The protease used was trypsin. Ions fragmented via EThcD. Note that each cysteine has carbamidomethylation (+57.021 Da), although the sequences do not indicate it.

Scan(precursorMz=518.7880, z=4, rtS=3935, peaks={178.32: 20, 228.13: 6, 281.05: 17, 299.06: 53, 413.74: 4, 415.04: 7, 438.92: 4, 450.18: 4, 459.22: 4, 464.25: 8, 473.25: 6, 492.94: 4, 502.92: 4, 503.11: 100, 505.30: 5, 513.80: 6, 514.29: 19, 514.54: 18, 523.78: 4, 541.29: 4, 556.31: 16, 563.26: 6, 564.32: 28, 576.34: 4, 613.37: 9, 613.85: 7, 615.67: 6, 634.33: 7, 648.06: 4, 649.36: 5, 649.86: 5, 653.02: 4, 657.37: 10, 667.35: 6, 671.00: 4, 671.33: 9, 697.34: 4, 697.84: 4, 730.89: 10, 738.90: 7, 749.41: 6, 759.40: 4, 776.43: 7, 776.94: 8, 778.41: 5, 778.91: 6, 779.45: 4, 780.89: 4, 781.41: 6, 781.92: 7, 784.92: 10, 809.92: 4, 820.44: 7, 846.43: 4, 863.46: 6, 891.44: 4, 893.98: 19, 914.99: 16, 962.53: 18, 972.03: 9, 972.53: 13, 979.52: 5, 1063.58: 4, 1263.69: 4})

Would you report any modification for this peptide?
No modification to report.

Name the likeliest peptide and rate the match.
VQLPGTYSVTVTHPAAFRK
Est. probability: 0.99
Could also be: -

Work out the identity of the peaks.
b2 at 228.13, y7^2+ at 413.74, y13^3+ at 492.94, z4 at 505.30, y9^2+ at 513.80, parent-18^4+ at 514.29, parent-17^4+ at 514.54, z10^2+ at 556.31, y10^2+ at 564.32, z5 at 576.34, c6 at 613.37, y11^2+ at 613.85, y17^3+ at 615.67, z12^2+ at 649.36, z12^2+ isotope at 649.86, z18^3+ at 653.02, y12^2+ at 657.37, z13^2+ at 730.89, y13^2+ at 738.90, c14^2+ at 749.41, b7 at 759.40, c7 at 776.43, z14^2+ at 781.41, z14^2+ isotope at 781.92, c15^2+ at 784.92, z15^2+ at 809.92, c16^2+ at 820.44, b8 at 846.43, c8 at 863.46, c17^2+ at 893.98, z17^2+ at 914.99, c9 at 962.53, c18^2+ at 972.03, c18^2+ isotope at 972.53, c10 at 1063.58, c12 at 1263.69

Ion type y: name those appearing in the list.
y7, y9, y10, y11, y12, y13 and y17.

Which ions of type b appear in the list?
b2, b7 and b8.

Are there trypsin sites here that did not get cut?
1 found, after R18.

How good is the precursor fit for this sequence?
The error is +0.7 ppm relative to the theoretical m/z of 518.7876.